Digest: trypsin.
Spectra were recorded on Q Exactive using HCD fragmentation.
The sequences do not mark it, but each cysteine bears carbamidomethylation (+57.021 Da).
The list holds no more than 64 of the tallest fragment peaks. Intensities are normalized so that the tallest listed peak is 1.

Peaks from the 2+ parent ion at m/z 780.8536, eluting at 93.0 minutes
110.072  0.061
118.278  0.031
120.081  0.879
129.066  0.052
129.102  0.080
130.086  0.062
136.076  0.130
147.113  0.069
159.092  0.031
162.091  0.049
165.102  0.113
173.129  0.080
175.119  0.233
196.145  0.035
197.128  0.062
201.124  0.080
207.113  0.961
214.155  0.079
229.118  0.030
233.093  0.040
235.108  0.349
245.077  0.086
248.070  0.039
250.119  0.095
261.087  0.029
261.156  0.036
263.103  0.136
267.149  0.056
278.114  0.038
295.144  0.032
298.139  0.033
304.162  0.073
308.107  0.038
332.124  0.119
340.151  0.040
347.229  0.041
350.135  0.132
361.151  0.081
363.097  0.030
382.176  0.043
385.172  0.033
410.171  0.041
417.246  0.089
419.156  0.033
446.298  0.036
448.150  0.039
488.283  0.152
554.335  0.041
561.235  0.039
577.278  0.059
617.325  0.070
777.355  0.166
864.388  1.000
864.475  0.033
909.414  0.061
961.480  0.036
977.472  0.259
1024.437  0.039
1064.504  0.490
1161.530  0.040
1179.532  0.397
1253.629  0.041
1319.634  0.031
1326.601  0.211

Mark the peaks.
175.12 -> y(1) +R; 304.16 -> y(2) +E; 417.25 -> y(3) +I; 488.28 -> y(4) +A; 617.33 -> y(5) +E; 777.36 -> y(6) +C; 864.39 -> y(7) +S; 977.47 -> y(8) +I; 1064.50 -> y(9) +S; 1179.53 -> y(10) +D; 1326.60 -> y(11) +F; 235.11 -> b(2) +SF; 382.18 -> b(3) +F; 1161.53 -> y(10)-H2O; 207.11 -> a(2); 173.13 -> int SI-CO; 201.12 -> int SI; 248.07 -> int SC; 263.10 -> int FD; 267.15 -> int FF-CO; 295.14 -> int FF; 332.12 -> int FDS-H2O; 350.14 -> int FDS; 410.17 -> int FFD; 448.15 -> int SCEA; 120.08 -> Imm-F

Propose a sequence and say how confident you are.
SFFDSISCEAIER - 0.99

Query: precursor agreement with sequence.
Compared with the calculated m/z (780.8536), the error amounts to 0.0 ppm.

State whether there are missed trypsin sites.
No.

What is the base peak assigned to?
It is y(7) at m/z 864.388: the last 7 residues (SCEAIER), charge 1+.